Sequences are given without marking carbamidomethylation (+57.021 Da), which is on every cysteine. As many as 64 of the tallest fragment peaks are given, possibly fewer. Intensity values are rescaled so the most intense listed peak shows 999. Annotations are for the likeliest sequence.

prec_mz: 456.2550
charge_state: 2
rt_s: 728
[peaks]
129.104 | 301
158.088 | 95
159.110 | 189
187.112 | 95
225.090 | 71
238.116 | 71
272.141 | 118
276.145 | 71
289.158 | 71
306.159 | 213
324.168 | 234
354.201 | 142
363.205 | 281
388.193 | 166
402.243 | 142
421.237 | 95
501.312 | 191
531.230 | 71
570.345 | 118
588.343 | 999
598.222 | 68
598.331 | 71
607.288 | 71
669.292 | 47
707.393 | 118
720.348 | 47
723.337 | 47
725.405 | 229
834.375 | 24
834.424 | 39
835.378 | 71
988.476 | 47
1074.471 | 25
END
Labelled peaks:
- 289.158: y2
- 402.243: y3
- 501.312: y4
- 588.343: y5
- 725.405: y6
- 363.205: y6²⁺
- 324.168: b3
- 570.345: y5-H2O
- 707.393: y6-H2O
- 354.201: y6-H2O²⁺
- 306.159: b3-H2O
- 159.110: a2
Assignment: SVHSVLNR - high, 99%
Precursor mass error: -3.3 ppm; Explained intensity: 63%; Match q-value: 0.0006; Source protein: Polypeptide N-acetylgalactosaminyltransferase (GALNT5, G1SWQ5); Taxon: Oryctolagus cuniculus; Neutral mass: 910.495 Da; Stretches of unproven order: S1-V2, N7-R8

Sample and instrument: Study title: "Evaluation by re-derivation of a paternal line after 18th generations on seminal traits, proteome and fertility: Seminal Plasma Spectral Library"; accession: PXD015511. This one is from Oryctolagus cuniculus. Experimental condition: strain: paternal line R; material: seminal plasma; extract: 1D SDS-PAGE gel slices, in-gel trypsin digest. The protein sample was treated with trypsin for digestion. Measured on TripleTOF 5600.